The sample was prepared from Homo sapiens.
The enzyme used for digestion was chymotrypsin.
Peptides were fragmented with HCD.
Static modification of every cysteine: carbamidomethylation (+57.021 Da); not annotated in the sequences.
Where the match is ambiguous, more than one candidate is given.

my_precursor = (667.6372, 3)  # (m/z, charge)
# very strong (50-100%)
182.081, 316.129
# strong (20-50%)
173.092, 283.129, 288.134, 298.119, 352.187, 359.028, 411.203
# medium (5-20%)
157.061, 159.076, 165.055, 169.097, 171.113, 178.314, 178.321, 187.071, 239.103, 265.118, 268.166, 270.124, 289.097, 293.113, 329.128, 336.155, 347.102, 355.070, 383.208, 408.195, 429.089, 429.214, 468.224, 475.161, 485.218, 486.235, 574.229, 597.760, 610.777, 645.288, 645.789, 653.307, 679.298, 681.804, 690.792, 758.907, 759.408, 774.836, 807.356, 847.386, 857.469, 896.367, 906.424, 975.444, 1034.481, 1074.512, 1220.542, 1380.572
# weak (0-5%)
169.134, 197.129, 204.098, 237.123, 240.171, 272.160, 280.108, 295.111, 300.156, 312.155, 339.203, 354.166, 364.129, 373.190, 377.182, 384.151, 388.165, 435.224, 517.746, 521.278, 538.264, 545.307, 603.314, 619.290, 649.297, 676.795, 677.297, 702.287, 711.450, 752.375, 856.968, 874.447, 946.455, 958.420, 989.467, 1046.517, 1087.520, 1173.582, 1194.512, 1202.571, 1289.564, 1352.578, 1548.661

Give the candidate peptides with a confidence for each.
DACQVQGHPGGLCPAVATY
ID confidence: 99%

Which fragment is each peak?
182.081 y1; 283.129 y2; 690.792 b13++; 347.102 b3; 1380.572 b13; 336.155 y3-H2O; 574.229 b5; 896.367 b8; 475.161 b4; 1220.542 b12; 159.076 a2; 268.166 PAV internal; 774.836 b15++; 187.071 b2; 610.777 b12++; 329.128 CPA internal; 265.118 y2-H2O; 485.218 PGGLC internal; 1087.520 y11-H2O; 603.314 y6-H2O; 354.166 y3; 702.287 b6; 435.224 y4-H2O; 272.160 VAT internal; 339.203 PAVA internal; 388.165 CQV internal; 1352.578 a13; 1548.661 b15

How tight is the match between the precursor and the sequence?
Against the calculated m/z of 667.6366, the error is +0.9 ppm.

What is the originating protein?
IgGFc-binding protein (FCGBP, Q9Y6R7), residues 2295 to 2313.